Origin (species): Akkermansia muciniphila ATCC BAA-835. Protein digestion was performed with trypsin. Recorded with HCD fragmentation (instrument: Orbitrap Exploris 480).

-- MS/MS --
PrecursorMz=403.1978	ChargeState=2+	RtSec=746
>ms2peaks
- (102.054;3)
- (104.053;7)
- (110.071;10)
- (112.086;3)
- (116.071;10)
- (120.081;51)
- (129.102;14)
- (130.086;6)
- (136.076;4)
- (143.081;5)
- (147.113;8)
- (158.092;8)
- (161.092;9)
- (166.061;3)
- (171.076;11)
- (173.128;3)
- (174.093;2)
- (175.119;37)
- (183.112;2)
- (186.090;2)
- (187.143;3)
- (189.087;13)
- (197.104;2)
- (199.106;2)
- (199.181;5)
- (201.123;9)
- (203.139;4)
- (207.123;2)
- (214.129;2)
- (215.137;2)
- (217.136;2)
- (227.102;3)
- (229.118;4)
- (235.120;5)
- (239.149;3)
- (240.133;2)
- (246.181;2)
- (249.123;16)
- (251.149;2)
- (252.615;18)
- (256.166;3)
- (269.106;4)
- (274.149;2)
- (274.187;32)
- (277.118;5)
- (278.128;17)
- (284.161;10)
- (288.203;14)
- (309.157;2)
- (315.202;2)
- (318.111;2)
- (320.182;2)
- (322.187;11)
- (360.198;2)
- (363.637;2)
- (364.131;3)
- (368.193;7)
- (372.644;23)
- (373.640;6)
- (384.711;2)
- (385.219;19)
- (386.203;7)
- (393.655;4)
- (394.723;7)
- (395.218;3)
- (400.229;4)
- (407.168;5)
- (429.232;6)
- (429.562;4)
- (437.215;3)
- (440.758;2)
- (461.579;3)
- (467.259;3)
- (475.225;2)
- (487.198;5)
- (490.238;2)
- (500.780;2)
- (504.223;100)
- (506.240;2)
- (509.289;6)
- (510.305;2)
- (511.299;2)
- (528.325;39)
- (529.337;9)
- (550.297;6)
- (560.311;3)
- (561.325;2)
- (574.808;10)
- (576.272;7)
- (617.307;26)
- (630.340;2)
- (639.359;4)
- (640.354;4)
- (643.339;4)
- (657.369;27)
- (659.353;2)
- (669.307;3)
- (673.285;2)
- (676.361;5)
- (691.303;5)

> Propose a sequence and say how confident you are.
STLPECR 0.98

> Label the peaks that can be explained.
102.054 E immonium, 112.086 R-NH3 immonium, 158.092 y1-NH3, 161.092 a2, 171.076 b2-H2O, 175.119 y1, 189.087 b2, 252.615 y4++, 278.128 y2, 284.161 b3-H2O, 309.157 y5++, 407.168 y3, 487.198 y4-NH3, 504.223 y4, 617.307 y5

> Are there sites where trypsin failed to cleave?
None were missed.

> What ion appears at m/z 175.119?
m/z 175.119 is y1: the last residue (R), charge 1+.

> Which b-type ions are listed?
b2.

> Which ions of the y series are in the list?
y1, y2, y3, y4 and y5.